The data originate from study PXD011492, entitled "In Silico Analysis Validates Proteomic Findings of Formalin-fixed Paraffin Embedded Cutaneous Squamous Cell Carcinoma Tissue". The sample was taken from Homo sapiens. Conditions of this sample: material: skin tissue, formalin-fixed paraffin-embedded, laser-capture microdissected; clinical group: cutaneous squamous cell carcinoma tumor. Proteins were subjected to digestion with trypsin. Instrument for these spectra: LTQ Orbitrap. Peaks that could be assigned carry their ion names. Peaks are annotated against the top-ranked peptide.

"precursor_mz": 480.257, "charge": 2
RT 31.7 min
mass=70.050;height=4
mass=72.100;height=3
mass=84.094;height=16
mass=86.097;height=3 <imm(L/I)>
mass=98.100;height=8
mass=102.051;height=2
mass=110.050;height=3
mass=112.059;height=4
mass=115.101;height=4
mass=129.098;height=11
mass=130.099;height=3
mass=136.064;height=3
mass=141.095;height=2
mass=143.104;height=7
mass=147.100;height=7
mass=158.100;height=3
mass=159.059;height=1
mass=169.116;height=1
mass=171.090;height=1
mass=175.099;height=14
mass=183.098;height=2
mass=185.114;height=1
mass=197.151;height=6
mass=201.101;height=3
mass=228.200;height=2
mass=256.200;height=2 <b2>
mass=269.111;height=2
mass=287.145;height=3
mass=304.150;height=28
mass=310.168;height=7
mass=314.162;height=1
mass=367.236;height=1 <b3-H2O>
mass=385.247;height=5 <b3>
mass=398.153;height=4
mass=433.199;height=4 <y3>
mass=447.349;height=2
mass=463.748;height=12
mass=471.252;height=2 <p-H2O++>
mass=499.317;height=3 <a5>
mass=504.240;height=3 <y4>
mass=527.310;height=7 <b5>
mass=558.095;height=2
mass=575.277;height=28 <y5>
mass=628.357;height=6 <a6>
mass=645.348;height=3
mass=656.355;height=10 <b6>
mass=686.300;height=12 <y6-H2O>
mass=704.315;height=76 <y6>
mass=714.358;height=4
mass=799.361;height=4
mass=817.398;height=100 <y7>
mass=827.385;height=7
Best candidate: K(me)LEAAEER, probable
PTMs: methylation on K1
Formula: C40H70N12O15
Theoretical neutral mass: 958.5084 Da
Cleavages seen: 6 of 7
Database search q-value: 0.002
Precursor neutral mass: 958.499 Da
Residues whose order the peaks leave open: E7-R8